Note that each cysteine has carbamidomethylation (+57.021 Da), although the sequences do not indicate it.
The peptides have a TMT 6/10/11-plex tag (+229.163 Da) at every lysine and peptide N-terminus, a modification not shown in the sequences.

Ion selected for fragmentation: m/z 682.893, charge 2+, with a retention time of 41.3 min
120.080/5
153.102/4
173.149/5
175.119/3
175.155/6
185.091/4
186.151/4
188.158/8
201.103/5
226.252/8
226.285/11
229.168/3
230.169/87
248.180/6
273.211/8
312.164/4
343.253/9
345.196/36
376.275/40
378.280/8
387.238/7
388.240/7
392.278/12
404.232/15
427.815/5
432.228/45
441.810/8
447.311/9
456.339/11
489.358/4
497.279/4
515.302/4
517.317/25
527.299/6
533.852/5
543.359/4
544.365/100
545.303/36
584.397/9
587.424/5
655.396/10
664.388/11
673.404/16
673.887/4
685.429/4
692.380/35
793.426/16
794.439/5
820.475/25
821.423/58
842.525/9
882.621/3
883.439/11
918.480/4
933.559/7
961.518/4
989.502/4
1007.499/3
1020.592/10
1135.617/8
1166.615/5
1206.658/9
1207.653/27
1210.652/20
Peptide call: DSIFEPAK
ID confidence: 99%
Competing matches: none in contention
Modified residues: only the fixed ones
Explained intensity: 63%
Bond coverage: 7 of 7
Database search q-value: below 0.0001
Source protein: Double-stranded RNA-specific adenosine deaminase (ADAR, P55265)
Residues: 937-944
Observed mass: 1363.771 Da
Fragment annotation: 120.080 imm(F), 230.169 tag ion, 345.196 b1, 376.275 y1, 404.232 a2, 432.228 b2, 447.311 y2, 517.317 a3, 527.299 b3-18, 544.365 y3, 655.396 y4-18, 664.388 a4, 673.404 y4, 673.887 p-18^2+, 692.380 b4, 793.426 a5, 820.475 y5, 821.423 b5, 918.480 b6, 933.559 y6, 1020.592 y7

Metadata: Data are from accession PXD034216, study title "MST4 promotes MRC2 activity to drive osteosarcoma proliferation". The sample material stems from Homo sapiens. Proteins were proteolysed with trypsin. Mass spectrometer Orbitrap Fusion, fragmentation HCD.